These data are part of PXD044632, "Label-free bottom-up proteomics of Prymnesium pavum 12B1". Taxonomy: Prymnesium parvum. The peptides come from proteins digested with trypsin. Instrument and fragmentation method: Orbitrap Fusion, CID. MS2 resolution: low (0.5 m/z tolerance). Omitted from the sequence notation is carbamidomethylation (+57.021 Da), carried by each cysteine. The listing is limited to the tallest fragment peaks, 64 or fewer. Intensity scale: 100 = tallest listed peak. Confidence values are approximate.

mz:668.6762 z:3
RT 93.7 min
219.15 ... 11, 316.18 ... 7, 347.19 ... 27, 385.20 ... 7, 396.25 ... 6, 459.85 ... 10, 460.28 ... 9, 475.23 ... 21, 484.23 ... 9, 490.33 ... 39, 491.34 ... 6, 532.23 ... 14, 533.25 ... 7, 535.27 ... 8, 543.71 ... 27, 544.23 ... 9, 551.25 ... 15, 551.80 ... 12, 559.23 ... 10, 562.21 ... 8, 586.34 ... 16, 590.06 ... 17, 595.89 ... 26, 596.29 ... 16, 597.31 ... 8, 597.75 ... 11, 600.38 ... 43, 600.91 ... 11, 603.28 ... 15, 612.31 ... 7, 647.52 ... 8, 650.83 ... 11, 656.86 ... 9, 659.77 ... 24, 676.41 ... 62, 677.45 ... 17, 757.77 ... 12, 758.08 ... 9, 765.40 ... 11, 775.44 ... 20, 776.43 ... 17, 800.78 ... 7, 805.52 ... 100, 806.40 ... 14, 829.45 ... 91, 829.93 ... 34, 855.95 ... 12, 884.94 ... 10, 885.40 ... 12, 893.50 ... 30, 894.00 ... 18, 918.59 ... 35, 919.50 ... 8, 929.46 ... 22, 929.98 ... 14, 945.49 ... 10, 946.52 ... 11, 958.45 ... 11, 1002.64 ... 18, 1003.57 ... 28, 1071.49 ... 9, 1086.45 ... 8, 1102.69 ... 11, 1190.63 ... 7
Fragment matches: {"y6": 805.52, "y5": 676.41, "b11++": 600.38, "y4": 490.33, "y7": 918.59, "y14++": 829.93, "y15++": 893.50, "b10++": 543.71, "b3": 347.19, "b16++": 929.46, "b5": 475.23, "y5 iso1": 677.45, "y15+++": 596.29, "b6-NH3": 586.34, "b6": 603.28, "b15++": 855.95, "b13++": 757.77, "b9": 958.45, "y12++": 765.40, "b2": 219.15, "y7++": 459.85, "b10": 1086.45, "y7 iso1": 919.50, "y13++": 800.78, "y4 iso1": 491.34}
Rank 1: AFQGAKPEEQLEWPVFK
Reliability: 99%
Modifications: none
Molecular formula: C95H138N22O26
Calculated monoisotopic mass: 2003.0153 Da
Error: -4.2 ppm
Explained intensity: 52%
Cleavages seen: 12 of 16
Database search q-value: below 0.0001
From protein: Eukaryotic translation initiation factor 3 subunit B (AB1Y20_008112, A0AB34IWB1)
Protein positions: 262-278
Stretches of unproven order: A1-F2, P7-E9, P14-V15